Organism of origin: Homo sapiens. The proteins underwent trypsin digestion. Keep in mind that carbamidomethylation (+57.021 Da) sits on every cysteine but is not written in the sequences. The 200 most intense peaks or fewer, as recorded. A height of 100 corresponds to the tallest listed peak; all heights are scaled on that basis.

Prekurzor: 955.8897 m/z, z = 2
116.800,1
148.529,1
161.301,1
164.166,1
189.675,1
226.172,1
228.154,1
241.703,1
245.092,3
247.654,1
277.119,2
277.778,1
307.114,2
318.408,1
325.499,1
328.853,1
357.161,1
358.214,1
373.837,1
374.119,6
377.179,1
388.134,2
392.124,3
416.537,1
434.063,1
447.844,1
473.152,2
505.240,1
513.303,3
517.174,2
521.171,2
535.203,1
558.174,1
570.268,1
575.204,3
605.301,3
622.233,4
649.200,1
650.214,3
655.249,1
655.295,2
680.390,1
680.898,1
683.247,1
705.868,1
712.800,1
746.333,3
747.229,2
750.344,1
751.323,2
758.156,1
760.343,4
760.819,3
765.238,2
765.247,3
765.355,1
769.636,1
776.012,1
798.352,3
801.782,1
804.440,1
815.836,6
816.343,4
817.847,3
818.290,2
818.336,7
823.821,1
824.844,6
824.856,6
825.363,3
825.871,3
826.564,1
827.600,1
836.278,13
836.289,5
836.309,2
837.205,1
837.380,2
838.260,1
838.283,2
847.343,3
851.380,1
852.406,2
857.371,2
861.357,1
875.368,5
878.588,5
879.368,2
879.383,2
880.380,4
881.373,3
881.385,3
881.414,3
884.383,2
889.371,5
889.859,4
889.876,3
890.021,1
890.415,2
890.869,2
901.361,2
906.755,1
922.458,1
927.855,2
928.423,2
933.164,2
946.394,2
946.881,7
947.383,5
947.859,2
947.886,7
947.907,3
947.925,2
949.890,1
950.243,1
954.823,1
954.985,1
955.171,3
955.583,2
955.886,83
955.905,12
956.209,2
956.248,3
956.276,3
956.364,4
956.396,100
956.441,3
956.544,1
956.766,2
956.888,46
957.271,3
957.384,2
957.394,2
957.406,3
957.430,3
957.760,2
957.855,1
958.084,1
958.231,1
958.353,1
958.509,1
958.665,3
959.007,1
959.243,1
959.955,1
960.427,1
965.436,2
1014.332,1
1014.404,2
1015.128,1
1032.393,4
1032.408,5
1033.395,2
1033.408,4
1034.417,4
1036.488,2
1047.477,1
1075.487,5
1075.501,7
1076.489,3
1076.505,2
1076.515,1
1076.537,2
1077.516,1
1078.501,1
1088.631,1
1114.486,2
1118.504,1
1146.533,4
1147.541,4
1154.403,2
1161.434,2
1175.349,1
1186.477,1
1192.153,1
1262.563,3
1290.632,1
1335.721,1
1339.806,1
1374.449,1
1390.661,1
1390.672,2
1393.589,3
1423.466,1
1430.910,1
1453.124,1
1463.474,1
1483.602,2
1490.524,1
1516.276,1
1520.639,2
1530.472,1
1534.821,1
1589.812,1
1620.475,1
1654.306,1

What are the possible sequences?
  FEEESKEPVADEEEED (99%)

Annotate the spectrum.
277.119  b2
374.119  y3-H2O
388.134  int EEE
392.124  y3
517.174  int EEEE
521.171  y4
535.203  b4
622.233  b5
650.214  y5
747.229  y6-H2O
750.344  b6
751.323  b13-H2O++
765.238  y6
815.836  b14-H2O++
816.343  b14-H2O++ isotope
817.847  y14++
824.844  b14++
836.278  y7
851.380  a7
861.357  b7-H2O
879.368  b7
880.380  b15-H2O++
889.371  b15++
889.876  b15++ isotope
946.881  precursor-H2O++
947.383  precursor-H2O++ isotope
947.886  precursor-H2O++ 2nd isotope
955.886  precursor++
1014.404  y9-H2O
1032.393  y9
1033.395  y9 isotope
1075.487  b9
1076.489  b9 isotope
1146.533  b10
1147.541  b10 isotope
1161.434  y10

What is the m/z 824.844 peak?
The peak at m/z 824.844 is assigned to b14++, which represents the first 14 residues (FEEESKEPVADEEE), charge 2+.

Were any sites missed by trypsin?
1 skipped, after K6.